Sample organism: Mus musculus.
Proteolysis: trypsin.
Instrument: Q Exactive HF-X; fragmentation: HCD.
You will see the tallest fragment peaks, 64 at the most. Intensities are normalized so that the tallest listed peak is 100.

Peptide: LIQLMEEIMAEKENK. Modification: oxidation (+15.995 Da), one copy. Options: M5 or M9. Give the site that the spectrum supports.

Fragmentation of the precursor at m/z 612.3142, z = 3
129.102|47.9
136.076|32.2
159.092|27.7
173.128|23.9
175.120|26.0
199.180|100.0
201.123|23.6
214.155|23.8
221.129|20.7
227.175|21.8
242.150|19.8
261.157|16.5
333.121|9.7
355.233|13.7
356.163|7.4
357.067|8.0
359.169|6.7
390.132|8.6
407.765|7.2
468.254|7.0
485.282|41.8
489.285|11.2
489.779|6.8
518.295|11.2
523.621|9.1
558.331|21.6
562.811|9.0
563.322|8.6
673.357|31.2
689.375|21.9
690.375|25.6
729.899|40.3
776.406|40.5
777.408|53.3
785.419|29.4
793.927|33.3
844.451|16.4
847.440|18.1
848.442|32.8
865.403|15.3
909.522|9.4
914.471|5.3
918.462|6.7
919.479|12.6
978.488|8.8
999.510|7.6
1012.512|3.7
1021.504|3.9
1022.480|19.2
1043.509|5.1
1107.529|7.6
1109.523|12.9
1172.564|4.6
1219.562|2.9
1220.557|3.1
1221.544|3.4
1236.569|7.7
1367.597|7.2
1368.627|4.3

Placement on M9 fits y7+ at 865.403, y8+ at 978.488 and y10+ at 1236.569; placement on M5 does not. It sits on M9: LIQLMEEIM[Oxidation]AEKENK.

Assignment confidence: very strong
Peaks accounted for: y1-H2O+ (129.102), a2+ (199.180), b2+ (227.175), y2+ (261.157), b3+ (355.233), y4+ (518.295), y7+ (865.403), y8+ (978.488), y9+ (1107.529), y10-NH3+ (1219.562), y10-NH3+ isotope (1220.557), y10+ (1236.569), y11+ (1367.597)